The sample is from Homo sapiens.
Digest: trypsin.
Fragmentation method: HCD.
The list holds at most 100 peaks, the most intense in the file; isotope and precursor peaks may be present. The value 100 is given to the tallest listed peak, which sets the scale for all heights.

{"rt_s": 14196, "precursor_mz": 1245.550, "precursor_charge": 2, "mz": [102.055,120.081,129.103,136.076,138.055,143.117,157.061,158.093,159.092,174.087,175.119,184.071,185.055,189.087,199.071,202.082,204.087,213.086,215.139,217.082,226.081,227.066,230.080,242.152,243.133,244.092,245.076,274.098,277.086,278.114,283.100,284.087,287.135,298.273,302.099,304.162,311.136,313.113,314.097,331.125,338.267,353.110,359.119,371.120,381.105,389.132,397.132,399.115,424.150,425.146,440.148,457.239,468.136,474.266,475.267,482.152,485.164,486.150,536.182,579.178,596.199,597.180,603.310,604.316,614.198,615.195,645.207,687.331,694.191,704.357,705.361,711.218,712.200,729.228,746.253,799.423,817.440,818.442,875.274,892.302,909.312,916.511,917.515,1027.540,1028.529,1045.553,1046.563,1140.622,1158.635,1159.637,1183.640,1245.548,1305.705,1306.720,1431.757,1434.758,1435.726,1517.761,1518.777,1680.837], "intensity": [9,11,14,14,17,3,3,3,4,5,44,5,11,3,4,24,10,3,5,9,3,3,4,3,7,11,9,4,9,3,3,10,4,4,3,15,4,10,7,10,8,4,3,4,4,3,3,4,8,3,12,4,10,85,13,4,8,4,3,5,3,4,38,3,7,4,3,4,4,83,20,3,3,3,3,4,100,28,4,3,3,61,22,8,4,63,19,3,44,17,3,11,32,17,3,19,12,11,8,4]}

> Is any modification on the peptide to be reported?
Yes. Reportable: oxidation on M9.

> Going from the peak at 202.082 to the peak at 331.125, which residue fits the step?
The gap amounts to 129.043; the matching residue is glutamate (E) at residue mass 129.043.

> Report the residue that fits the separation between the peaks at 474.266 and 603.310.
A difference of 129.044 is observed; it matches glutamate (E), residue mass 129.043.

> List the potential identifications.
NSEGDENYM(ox)EFLEVLTEGLER, probability 0.99

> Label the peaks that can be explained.
y1 (175.119), y2 (304.162), y4 (474.266), y5 (603.310), y6 (704.357), y7 (817.440), y8 (916.511), y9 (1045.553), y10 (1158.635), y11 (1305.705), y12 (1434.758), b2 (202.082), b3 (331.125), b7 (746.253), y1-17 (158.093), y2-17 (287.135), y4-17 (457.239), y6-17 (687.331), y7-18 (799.423), y9-18 (1027.540), y9-17 (1028.529), y10-18 (1140.622), y14-64 (1680.837), b2-18 (184.071), b2-17 (185.055), b3-18 (313.113), b3-17 (314.097), b4-17 (371.120), b5-18 (485.164), b5-17 (486.150), b7-17 (729.228), b8-17 (892.302), a2 (174.087), precursor^2 (1245.548), SE-28 internal (189.087), SE-18 internal (199.071), LT internal (215.139), SE internal (217.082), EN-18 internal (226.081), DE-18 internal (227.066), LE internal (243.133), EN internal (244.092), DE internal (245.076), M(ox)E internal (277.086), NY internal (278.114), EGD-18 internal (284.087), EGD internal (302.099), DEN internal (359.119), SEGD internal (389.132), NYM(ox) internal (425.146), YM(ox)E internal (440.148), Imm-E (102.055), Imm-F (120.081), Imm-Y (136.076), y4 M+1 (475.267), y5 M+1 (604.316), y6 M+1 (705.361), y7 M+1 (818.442), y8 M+1 (917.515), y9 M+1 (1046.563), y10 M+1 (1159.637)

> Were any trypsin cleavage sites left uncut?
No missed sites.

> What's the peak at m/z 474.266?
The signal at m/z 474.266 corresponds to y4, namely the last 4 residues (GLER), charge 1+.

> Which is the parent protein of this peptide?
Solute carrier family 12 member 4 (SLC12A4, Q9UP95), residues 1049 to 1069.

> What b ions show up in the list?
b2, b3 and b7.